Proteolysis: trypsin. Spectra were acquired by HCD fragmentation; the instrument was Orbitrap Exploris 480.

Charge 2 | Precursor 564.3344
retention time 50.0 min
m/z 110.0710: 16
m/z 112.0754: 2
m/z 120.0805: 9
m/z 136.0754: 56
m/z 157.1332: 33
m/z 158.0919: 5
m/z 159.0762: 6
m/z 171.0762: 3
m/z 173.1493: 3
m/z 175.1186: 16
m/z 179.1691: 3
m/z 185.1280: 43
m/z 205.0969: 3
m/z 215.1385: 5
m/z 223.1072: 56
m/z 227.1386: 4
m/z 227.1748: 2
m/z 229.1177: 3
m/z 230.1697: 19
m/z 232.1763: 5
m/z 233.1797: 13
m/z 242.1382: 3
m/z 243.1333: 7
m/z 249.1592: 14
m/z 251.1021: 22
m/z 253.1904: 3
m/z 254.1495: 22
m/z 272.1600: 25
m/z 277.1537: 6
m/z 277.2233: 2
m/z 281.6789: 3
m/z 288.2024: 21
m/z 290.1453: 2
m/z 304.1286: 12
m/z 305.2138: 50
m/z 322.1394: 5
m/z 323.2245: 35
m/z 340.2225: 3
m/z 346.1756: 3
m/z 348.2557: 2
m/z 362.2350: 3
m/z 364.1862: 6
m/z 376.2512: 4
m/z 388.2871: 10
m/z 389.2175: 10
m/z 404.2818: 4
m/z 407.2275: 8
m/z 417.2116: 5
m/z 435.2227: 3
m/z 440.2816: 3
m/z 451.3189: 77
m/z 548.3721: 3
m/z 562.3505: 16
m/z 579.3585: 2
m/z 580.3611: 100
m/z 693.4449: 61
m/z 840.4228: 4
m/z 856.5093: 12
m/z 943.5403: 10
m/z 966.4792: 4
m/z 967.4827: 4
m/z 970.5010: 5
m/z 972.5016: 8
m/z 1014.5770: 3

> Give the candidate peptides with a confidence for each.
LASYLEK[TMTpro]
Match probability: 0.99

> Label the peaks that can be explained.
m/z 136.0754: imm(Y)
m/z 157.1332: a2
m/z 159.0762: internal AS
m/z 185.1280: b2
m/z 215.1385: internal LE-28
m/z 223.1072: internal SY-28
m/z 243.1333: internal LE
m/z 249.1592: internal YL-28
m/z 251.1021: internal SY
m/z 254.1495: b3-18
m/z 272.1600: b3
m/z 277.1537: internal YL
m/z 304.1286: internal ASY-18
m/z 305.2138: tag ion
m/z 322.1394: internal ASY
m/z 346.1756: internal SYL-18
m/z 364.1862: internal SYL
m/z 407.2275: a4
m/z 417.2116: b4-18
m/z 435.2227: b4
m/z 451.3189: y1
m/z 562.3505: y2-18
m/z 580.3611: y2
m/z 693.4449: y3
m/z 856.5093: y4
m/z 943.5403: y5
m/z 1014.5770: y6

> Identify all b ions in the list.
b2, b3 and b4.

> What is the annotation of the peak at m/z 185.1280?
mz=185.1280; ion=b2; description=the first 2 residues (LA), charge 1+